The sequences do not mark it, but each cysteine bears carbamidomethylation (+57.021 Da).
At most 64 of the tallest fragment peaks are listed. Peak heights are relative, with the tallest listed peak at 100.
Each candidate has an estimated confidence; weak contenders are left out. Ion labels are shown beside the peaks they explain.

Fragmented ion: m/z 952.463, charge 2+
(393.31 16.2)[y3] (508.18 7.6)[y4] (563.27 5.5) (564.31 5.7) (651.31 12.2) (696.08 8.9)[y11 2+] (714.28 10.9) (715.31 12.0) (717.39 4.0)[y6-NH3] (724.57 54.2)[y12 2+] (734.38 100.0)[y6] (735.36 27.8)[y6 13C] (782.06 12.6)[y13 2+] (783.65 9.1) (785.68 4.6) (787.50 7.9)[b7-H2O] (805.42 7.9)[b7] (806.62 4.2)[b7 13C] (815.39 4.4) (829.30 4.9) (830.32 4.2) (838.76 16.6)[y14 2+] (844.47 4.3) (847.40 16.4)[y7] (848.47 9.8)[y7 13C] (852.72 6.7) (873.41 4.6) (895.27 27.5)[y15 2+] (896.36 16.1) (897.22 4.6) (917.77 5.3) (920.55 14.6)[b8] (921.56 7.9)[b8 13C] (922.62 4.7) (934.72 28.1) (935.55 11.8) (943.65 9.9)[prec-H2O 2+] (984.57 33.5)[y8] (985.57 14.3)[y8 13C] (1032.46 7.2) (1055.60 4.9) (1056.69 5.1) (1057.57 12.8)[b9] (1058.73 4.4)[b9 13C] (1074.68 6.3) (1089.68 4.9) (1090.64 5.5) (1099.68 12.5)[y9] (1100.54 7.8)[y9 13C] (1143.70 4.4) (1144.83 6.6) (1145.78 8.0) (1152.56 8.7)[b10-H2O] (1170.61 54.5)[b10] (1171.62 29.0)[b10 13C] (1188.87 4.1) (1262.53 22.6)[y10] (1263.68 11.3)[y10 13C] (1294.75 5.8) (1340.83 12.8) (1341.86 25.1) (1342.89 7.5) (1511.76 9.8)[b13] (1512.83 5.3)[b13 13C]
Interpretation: DILDGKYDHIPEDAFR (confidence 99%)
Chemical formula: C85H126N22O28
Monoisotopic mass: 1902.9112 Da
Intensity explained: 68%
Cleavages seen: 12 of 15
Protein: ATP synthase subunit beta (atpD, A6QIU7)
Protein positions: 436-451
Organism: Staphylococcus aureus
Measured neutral mass: 1902.911 Da
Order taken from the database: P11-E12, A14-R16

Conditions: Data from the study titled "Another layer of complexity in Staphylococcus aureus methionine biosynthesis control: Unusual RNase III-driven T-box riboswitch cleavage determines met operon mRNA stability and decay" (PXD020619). Organism of origin: Staphylococcus aureus subsp. aureus str. Newman. Digested with trypsin. These are CID spectra. Fragment m/z values are accurate only to about 0.5.